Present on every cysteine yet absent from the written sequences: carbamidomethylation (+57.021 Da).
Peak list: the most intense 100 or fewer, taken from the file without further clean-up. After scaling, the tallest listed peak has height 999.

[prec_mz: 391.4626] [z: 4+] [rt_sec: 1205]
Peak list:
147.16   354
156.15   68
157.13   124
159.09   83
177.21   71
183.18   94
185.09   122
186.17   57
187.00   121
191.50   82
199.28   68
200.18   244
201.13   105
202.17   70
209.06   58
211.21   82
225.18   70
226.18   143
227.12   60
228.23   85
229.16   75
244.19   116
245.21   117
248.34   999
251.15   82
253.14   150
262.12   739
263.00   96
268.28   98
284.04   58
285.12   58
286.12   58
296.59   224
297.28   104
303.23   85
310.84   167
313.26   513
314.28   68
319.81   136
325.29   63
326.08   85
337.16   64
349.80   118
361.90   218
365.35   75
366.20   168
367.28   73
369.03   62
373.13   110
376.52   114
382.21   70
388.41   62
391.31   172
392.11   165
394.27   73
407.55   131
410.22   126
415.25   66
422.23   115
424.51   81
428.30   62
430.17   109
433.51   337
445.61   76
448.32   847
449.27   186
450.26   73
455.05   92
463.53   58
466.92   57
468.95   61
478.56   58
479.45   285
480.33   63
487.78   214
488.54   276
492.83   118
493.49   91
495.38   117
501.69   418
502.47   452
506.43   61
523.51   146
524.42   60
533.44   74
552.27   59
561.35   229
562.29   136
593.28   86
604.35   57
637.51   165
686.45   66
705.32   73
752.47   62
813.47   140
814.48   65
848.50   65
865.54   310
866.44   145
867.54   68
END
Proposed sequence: (+27.99)-RKPLNIDHLGEDK
Estimated confidence: moderate
Lower-ranked matches: -
Precursor neutral mass: 1561.821 Da
Explained peaks:
147.16,y1
157.13,a1 or b2++
185.09,b1
244.19,y2-H2O
262.12,y2
313.26,b2
349.80,y6++
407.55,y7++
410.22,b3
433.51,b7++
448.32,y4
449.27,y4 isotope
501.69,b8++
523.51,b4
524.42,b4 isotope
561.35,y5
637.51,b5
813.47,y7
814.48,y7 isotope
865.54,b7
866.44,b7 isotope

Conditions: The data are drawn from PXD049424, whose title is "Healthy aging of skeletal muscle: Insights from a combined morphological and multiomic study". Sample organism: Homo sapiens. Recorded for this sample: material: skeletal muscle biopsy; clinical group: healthy (no neuromuscular disorder); extract: whole tissue protein lysate, tryptic digest. Proteins were cut into peptides with trypsin. Instrument and fragmentation method: Orbitrap Fusion Lumos, HCD. MS2 resolution: low (0.5 m/z tolerance).